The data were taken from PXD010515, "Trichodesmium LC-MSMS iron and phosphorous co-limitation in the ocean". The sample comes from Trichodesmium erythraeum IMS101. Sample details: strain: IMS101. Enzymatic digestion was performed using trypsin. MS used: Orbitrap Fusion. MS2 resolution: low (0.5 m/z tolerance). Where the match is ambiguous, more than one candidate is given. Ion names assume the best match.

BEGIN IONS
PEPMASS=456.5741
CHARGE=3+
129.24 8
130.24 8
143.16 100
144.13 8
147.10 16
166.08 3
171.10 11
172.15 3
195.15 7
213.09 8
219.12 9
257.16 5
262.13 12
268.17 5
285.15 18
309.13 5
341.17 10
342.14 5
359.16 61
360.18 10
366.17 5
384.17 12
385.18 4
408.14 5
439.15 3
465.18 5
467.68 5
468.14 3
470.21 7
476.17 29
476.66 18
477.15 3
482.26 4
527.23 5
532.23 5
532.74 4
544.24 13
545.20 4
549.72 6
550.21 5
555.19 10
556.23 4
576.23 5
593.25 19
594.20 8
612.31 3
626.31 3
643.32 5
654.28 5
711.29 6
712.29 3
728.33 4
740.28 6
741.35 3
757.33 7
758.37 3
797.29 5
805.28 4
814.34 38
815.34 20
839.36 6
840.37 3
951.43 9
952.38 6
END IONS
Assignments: 147.10 (y1) | 262.13 (y2) | 359.16 (y3) | 544.24 (y5) | 643.32 (y6) | 757.33 (y7) | 814.34 (y8) | 951.43 (y9) | 476.17 (y9++) | 549.72 (y10++) | 171.10 (b2) | 341.17 (y3-H2O) | 470.21 (y4-NH3) | 527.23 (y5-NH3) | 626.31 (y6-NH3) | 593.25 (b6-H2O) | 143.16 (a2) | 360.18 (y3 M+1) | 545.20 (y5 M+1) | 594.20 (b6-H2O M+1) | 758.37 (y7 M+1) | 815.34 (y8 M+1) | 952.38 (y9 M+1)
Sequences that fit:
- GIVFHGNVGQPDK (prob. 0.99)
PTMs: none | Molecular formula: C61H94N18O18 | Calculated monoisotopic mass: 1366.6993 Da | Precursor mass error: +0.8 ppm | Matched intensity: 63% | Bond coverage: 10 of 12 | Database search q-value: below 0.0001 | Species: Trichodesmium erythraeum | Measured neutral mass: 1366.700 Da | Stretches of unproven order: G1-I2, G9-Q10